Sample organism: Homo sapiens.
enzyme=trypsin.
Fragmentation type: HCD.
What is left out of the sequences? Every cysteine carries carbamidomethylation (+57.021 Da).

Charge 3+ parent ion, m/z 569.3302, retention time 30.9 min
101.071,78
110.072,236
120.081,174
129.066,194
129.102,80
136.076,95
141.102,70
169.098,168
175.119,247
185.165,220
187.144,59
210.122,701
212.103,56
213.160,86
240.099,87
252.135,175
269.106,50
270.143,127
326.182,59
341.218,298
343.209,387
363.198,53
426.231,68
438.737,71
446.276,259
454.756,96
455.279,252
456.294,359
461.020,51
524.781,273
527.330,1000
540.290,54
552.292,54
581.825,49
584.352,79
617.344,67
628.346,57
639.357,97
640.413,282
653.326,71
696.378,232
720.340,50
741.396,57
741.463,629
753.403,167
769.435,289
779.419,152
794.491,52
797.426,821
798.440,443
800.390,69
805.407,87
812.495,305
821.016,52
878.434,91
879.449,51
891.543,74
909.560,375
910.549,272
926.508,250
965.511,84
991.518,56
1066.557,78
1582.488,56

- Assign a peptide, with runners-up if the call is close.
  AGRGPTVGTPATLALPAR, very high

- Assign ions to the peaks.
  101.071,a2
129.066,b2
141.102,internal-PA-CO
169.098,internal-PA
175.119,y1
252.135,internal-TPA-H2O
270.143,internal-TPA
326.182,y3-NH3
343.209,y3
438.737,b10-H2O++
446.276,y9-H2O++
455.279,y9++
456.294,y4
524.781,b12-H2O++
527.330,y5
540.290,b6
639.357,b7
640.413,y6
696.378,b8
741.463,y7
769.435,a9
779.419,b9-H2O
794.491,y8-H2O
797.426,b9
812.495,y8
891.543,y9-H2O
909.560,y9
965.511,b11
1066.557,b12

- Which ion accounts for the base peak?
  The peak at m/z 527.330 is y5: the last 5 residues (ALPAR), charge 1+.

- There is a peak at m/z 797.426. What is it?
  The peak at m/z 797.426 is b9: the first 9 residues (AGRGPTVGT), charge 1+.

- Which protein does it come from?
  Zinc finger protein 28 homolog (ZFP28, Q8NHY6), residues 27 to 44.

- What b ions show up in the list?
  b2, b6, b7, b8, b9, b11 and b12.